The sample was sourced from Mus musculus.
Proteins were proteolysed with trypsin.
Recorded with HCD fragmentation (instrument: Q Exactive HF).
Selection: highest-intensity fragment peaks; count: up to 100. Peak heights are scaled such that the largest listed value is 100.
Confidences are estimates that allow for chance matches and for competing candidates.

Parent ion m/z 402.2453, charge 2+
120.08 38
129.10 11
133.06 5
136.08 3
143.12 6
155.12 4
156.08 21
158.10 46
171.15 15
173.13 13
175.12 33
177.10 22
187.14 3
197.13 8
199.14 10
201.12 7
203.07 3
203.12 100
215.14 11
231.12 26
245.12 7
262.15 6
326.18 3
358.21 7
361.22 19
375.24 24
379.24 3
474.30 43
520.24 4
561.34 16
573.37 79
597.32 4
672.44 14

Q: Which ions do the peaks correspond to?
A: VV-CO internal = 171.15, LS-CO internal = 173.13, y1 = 175.12, VV internal = 199.14, LS internal = 201.12, a2 = 203.12, b2 = 231.12, y2-NH3 = 245.12, y2 = 262.15, y3-NH3 = 358.21, y3 = 375.24, y4 = 474.30, y5 = 573.37, y6 = 672.44

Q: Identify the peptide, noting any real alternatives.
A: MVVVLSR
Confidence: 99%

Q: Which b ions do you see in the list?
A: b2.

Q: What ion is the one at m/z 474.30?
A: That's y4 at m/z 474.30, in other words the last 4 residues (VLSR), charge 1+.